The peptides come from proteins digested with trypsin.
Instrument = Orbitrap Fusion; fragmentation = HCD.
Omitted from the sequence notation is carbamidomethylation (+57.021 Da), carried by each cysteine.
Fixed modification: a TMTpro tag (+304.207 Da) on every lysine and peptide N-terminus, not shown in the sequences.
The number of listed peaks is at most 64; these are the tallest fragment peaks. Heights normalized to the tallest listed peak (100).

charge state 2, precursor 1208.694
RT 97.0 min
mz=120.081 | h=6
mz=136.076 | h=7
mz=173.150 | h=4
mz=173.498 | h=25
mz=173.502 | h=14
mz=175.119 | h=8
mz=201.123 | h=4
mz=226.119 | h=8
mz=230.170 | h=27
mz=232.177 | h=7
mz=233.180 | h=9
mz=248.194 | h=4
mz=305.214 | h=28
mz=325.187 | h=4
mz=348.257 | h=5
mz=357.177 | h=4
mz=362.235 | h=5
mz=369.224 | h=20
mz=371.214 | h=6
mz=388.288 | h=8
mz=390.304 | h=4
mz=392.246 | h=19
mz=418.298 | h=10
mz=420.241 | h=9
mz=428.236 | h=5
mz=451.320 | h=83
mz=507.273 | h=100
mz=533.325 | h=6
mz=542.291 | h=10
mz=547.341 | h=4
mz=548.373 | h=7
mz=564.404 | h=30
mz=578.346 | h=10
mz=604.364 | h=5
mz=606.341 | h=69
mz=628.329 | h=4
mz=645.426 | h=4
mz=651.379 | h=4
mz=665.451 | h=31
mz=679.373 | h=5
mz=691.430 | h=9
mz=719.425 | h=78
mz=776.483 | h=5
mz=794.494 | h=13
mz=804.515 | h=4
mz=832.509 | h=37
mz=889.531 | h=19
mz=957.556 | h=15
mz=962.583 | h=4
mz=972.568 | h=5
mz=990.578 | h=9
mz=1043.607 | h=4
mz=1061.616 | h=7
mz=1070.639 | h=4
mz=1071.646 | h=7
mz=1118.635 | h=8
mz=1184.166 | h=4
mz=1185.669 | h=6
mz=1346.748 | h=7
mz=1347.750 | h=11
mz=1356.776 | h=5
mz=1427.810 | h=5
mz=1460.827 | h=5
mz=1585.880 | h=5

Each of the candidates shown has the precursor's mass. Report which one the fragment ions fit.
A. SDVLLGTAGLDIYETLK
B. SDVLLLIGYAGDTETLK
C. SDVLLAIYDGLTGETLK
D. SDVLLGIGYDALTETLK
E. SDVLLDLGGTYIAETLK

SDVLLGTAGLDIYETLK, option A.

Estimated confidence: secure
Peak annotations:
| m/z | ion |
|---|---|
| 451.320 | y1 |
| 564.404 | y2 |
| 665.451 | y3 |
| 794.494 | y4 |
| 957.556 | y5 |
| 1070.639 | y6 |
| 1185.669 | y7 |
| 392.246 | b1 |
| 507.273 | b2 |
| 606.341 | b3 |
| 719.425 | b4 |
| 832.509 | b5 |
| 889.531 | b6 |
| 990.578 | b7 |
| 1061.616 | b8 |
| 1118.635 | b9 |
| 1346.748 | b11 |
| 776.483 | y4-H2O |
| 972.568 | b7-H2O |
| 1043.607 | b8-H2O |
| 578.346 | a3 |
| 691.430 | a4 |
| 804.515 | a5 |
| 962.583 | a7 |
| 357.177 | AGLD internal |
| 136.076 | immonium Y |
| 305.214 | tag ion |
| 1347.750 | b11 13C |